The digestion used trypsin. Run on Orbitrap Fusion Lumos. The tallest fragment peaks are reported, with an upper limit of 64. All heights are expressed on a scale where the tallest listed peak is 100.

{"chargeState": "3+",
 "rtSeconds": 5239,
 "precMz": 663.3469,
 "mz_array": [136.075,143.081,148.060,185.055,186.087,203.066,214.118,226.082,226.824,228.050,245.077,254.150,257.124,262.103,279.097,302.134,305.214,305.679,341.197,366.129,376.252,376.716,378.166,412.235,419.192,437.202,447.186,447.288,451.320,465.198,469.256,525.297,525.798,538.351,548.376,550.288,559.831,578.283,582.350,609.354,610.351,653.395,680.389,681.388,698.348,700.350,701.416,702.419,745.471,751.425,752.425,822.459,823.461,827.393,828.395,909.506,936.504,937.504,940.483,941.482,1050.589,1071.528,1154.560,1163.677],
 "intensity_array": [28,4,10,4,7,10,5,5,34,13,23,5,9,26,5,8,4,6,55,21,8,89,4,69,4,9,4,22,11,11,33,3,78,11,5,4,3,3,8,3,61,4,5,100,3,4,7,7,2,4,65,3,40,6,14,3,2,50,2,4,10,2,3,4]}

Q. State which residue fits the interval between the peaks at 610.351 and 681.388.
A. Difference 71.037, in line with alanine (A) (residue mass 71.037).

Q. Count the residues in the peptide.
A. 16 amino acid residues.

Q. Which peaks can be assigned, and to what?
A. 148.060 [y1]; 262.103 [y2]; 376.252 [b1]; 447.288 [b2]; 610.351 [b3]; 681.388 [b4]; 752.425 [b5]; 823.461 [b6]; 937.504 [b7]; 1050.589 [b8]; 1163.677 [b9]; 245.077 [y2-NH3]; 582.350 [a3]; 653.395 [a4]; 909.506 [a7]; 143.081 [internal AA]; 185.055 [internal SD-H2O]; 186.087 [internal AN]; 203.066 [internal SD]; 214.118 [internal VN]; 257.124 [internal AAN]; 279.097 [internal DY]; 302.134 [internal VSD]; 366.129 [internal SDY]; 378.166 [internal DYV]; 465.198 [internal VSDY]; 136.075 [immonium Y]; 305.214 [tag ion]

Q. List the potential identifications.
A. (tmtpro)-AAYAAANLLVSDYVNE 99%

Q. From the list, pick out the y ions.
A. y1 and y2.